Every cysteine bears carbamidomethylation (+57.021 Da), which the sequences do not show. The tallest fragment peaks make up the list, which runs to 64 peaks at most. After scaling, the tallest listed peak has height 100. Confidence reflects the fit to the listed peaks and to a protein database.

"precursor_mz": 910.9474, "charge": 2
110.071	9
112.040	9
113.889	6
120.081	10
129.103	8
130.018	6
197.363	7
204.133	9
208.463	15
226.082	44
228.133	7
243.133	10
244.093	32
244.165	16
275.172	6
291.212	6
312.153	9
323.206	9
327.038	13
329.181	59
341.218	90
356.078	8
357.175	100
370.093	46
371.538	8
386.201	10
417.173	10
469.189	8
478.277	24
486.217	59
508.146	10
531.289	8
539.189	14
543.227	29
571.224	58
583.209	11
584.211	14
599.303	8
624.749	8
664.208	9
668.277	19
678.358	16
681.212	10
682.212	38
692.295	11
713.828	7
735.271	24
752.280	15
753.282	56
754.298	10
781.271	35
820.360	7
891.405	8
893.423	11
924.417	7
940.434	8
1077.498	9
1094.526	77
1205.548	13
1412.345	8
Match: [Acetyl]-SNIELQPGFDFQQAGK
Confidence: 99%
Intensity explained: 41% | Precursor neutral mass: 1819.880 Da
Explained peaks: 357.18 b3+, 1094.53 y10+, 329.18 a3+, 486.22 b4+, 226.08 b2-H2O+, 244.09 b2+, 678.36 y6+, 1205.55 y11-NH3+, 417.17 int. PGFD, 120.08 immonium F, 386.20 y4-NH3+, 204.13 y2+, 1077.50 y10-NH3+, 129.10 y1-H2O+, 599.30 b5+, 469.19 b4-NH3+, 940.43 y8+, 531.29 y5+, 275.17 y3+

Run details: For digestion, trypsin was used. How were the spectra acquired? On Q Exactive, using HCD.